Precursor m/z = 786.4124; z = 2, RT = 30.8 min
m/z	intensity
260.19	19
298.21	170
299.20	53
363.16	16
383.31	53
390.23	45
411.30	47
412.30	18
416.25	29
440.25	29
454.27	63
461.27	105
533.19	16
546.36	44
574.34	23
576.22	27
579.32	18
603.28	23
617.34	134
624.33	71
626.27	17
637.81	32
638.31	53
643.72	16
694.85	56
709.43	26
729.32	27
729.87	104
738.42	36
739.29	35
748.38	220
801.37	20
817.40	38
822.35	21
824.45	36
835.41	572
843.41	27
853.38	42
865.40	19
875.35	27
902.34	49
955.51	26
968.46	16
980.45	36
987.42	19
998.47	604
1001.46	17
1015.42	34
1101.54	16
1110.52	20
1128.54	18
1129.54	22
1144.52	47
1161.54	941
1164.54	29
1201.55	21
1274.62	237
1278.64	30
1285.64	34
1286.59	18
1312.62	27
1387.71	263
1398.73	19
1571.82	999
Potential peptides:
1. IAIIYYSMYGHIK | high
Chemical formula: C76H114N16O18S | Intensity explained: 79% | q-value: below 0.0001 | Source protein: Flavodoxin-like domain-containing protein (PDIGIT_LOCUS4620, A0A9W4U8N4) | Organism: Periconia digitata | Precursor neutral mass: 1570.810 Da
Fragment assignments: 260.19: y2+; 298.21: b3+; 411.30: b4+; 454.27: y4+; 461.27: int AIIY; 617.34: y5+; 637.81: y10++; 729.87: y12++; 748.38: y6+; 817.40: y7-H2O+; 824.45: b7+; 835.41: y7+; 955.51: b8+; 980.45: y8-H2O+; 998.47: y8+; 1144.52: y9-NH3+; 1161.54: y9+; 1274.62: y10+; 1312.62: b11+; 1387.71: y11+; 1571.82: precursor+

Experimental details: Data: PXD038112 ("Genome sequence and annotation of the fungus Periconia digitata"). This sample is of Periconia digitata origin. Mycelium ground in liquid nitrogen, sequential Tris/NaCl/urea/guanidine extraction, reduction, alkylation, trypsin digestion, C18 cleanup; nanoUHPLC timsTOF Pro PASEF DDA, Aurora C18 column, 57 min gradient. The sample: strain: Y3 (CNCM I-4278); material: mycelium. Proteolytic enzyme: trypsin. Acquisition instrument: timsTOF Pro.